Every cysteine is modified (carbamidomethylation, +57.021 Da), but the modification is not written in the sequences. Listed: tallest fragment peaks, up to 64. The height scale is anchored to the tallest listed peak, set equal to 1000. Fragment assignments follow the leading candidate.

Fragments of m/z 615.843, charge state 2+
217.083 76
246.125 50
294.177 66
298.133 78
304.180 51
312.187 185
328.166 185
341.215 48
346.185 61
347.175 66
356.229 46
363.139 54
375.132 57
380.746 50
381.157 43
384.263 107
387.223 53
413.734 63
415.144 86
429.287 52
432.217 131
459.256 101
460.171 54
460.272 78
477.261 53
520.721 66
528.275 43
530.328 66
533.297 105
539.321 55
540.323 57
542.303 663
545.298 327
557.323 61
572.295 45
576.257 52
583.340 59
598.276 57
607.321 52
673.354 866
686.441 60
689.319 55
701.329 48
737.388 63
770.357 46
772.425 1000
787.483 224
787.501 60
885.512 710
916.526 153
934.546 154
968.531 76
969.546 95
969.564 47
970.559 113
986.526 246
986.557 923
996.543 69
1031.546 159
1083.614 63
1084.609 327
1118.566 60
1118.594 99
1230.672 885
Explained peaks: 432.22 y3 | 545.30 y4 | 673.35 y5 | 772.43 y6 | 885.51 y7 | 986.56 y8 | 1083.61 y9 | 542.30 y9^2+ | 459.26 b4 | 528.28 y4-17 | 968.53 y8-18 | 969.55 y8-17 | 533.30 y9-18^2+ | 328.17 b3-18 | 540.32 b5-18 | 607.32 precursor-17^2+ | 1230.67 precursor | 294.18 int(PTL-18) | 312.19 int(PTL) | 341.22 int(LVQ)
Putative peptide: FPTLVQLEQR
Estimated confidence: 0.99
Molecular formula: C56H91N15O16 | Calculated mass: 1229.6768 Da | Explained intensity: 64% | From protein: KH domain containing 3 like, subcortical maternal complex member (KHDC3L, E1BPE9) | Protein positions: 105-114 | Species: Bos taurus | Measured neutral mass: 1229.671 Da | Order not fixed by the main ion series: E8-R10

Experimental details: Sample origin: Bos taurus. Sample conditions: material: pool of 4 embryos; time: 4-6 cell stage. Proteolysis: trypsin. Analysis was carried out on timsTOF.